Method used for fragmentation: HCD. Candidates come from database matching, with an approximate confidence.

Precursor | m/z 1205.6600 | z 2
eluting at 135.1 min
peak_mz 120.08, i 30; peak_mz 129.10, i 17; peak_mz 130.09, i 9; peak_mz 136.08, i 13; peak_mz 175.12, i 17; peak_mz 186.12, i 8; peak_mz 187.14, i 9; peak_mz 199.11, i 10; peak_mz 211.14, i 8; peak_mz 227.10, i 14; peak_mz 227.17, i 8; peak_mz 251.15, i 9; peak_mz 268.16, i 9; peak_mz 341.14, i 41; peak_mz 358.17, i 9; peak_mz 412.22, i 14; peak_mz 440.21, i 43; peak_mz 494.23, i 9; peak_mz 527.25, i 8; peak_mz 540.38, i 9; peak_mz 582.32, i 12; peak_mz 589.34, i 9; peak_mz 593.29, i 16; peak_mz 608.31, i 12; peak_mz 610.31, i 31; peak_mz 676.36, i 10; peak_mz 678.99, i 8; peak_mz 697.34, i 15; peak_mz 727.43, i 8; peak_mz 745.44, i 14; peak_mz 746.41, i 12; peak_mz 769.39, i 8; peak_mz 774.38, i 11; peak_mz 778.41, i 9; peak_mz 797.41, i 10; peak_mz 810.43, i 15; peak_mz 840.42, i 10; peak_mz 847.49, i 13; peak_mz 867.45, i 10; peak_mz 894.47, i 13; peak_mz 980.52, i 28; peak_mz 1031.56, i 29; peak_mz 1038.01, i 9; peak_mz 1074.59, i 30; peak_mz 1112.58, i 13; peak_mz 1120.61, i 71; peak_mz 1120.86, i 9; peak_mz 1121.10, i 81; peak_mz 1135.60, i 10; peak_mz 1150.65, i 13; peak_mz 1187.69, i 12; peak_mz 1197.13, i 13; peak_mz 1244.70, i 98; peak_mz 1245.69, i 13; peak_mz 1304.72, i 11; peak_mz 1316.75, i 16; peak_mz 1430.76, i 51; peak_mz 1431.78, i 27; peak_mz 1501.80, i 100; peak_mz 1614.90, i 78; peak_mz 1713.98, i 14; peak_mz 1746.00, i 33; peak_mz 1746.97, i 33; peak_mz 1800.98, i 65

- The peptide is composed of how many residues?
  The peptide has 22 residues.

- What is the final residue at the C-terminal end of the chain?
  That is lysine (K).

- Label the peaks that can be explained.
  y5 589.34 | y6 +R 745.44 | y9 +SLE 1074.59 | y10 +L 1187.69 | y11 +G 1244.70 | y12 +W 1430.76 | y13 +A 1501.80 | y14 +I 1614.90 | y15 +V 1713.98 | y16 +S 1800.98 | y20(2+) 1120.61 | b3 +GLP 268.16 | b6 +ENV 610.31 | b7 +S 697.34 | y1-18 129.10 | y1-17 130.09 | y6-18 727.43 | b5-17 494.23 | b6-17 593.29 | b8-18 778.41 | a6 582.32 | parent-17(2+) 1197.13 | internal-PT 199.11 | internal-LP 211.14 | internal-PE 227.10 | internal-PEN 341.14 | internal-PENV 440.21

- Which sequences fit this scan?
  GLPENVSVIAWGLSLERPTMIK (very high, 99%)